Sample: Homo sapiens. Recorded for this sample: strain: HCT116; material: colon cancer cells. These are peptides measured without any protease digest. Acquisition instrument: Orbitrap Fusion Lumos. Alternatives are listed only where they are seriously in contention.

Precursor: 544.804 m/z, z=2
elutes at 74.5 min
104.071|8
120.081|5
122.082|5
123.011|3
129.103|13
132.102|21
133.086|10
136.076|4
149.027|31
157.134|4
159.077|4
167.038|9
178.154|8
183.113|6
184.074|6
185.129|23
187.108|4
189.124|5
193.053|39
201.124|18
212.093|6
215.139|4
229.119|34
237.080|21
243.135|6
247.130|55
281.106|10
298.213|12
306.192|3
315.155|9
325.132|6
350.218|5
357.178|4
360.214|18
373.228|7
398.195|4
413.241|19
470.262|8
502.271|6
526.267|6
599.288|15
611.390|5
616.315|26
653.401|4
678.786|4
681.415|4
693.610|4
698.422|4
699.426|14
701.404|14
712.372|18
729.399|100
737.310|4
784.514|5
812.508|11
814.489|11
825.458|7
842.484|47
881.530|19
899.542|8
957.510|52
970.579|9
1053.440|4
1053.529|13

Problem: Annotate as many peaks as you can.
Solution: 132.102 y(1)+ | 247.130 y(2)+ | 360.214 y(3)+ | 373.228 b(3)+ | 502.271 b(4)+ | 616.315 b(5)+ | 729.399 b(6)+ | 842.484 b(7)+ | 957.510 b(8)+ | 229.119 y(2)-H2O+ | 599.288 b(5)-NH3+ | 712.372 b(6)-NH3+ | 825.458 b(7)-NH3+ | 701.404 a(6)+ | 814.489 a(7)+ | 215.139 int LE-CO | 243.135 int LE | 357.178 int LEN | 470.262 int LENI

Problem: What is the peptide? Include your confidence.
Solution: {"KMLENIIDL": "99%"}

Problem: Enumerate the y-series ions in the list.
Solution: y1, y2 and y3.

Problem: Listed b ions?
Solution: b3, b4, b5, b6, b7 and b8.

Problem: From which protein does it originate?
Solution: Phosphoacetylglucosamine mutase (PGM3, O95394), residues 403 to 411.